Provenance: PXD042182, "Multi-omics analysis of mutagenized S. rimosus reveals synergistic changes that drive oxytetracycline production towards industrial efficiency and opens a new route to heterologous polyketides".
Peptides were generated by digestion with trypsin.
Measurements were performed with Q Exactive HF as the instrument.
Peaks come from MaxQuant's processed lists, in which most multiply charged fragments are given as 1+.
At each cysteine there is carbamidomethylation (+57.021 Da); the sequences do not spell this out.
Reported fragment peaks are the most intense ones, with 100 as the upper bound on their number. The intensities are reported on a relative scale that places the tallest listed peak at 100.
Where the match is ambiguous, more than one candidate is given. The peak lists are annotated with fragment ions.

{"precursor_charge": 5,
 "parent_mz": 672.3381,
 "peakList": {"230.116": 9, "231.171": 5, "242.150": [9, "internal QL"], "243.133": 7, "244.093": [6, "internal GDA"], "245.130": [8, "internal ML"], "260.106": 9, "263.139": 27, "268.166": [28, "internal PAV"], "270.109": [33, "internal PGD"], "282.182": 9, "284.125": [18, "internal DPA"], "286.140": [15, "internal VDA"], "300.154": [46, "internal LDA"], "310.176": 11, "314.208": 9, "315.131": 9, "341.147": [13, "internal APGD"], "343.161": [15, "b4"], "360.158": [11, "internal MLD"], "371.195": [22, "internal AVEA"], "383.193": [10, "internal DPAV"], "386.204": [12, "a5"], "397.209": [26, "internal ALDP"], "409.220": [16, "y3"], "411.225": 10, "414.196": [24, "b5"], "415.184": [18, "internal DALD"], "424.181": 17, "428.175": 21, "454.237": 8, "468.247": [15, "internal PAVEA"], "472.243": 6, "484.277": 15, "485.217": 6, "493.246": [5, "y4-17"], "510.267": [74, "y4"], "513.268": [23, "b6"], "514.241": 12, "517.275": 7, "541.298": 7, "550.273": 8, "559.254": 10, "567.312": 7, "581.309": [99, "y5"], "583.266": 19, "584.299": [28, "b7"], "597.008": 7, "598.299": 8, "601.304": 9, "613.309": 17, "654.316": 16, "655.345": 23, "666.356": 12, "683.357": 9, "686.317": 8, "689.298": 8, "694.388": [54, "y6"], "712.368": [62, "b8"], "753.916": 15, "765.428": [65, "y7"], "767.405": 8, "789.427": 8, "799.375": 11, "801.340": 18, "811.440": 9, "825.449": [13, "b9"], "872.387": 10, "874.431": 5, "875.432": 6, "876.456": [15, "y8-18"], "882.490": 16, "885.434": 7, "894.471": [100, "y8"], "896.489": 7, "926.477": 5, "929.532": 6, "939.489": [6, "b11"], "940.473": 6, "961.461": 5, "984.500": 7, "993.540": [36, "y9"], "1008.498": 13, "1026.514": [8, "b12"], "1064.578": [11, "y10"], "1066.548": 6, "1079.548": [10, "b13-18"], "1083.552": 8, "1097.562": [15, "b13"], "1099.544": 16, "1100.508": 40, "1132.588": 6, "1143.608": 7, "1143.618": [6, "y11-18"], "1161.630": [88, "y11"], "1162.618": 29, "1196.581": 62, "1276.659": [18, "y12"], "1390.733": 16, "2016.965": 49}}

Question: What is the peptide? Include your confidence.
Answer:
* AGVDAVAQLGGSAPGDATMLDALDPAVEALATSFR - 99%

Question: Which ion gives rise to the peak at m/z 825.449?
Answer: That peak, m/z 825.449, is b9: the first 9 residues (AGVDAVAQL), charge 1+.

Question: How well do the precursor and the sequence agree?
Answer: -0.5 ppm, based on a calculated m/z of 672.3384.

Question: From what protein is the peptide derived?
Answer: PTS-dependent dihydroxyacetone kinase, ADP-binding subunit DhaL (dhaL, A0ABY3ZG24), residues 115 to 149.

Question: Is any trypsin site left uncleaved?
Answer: None.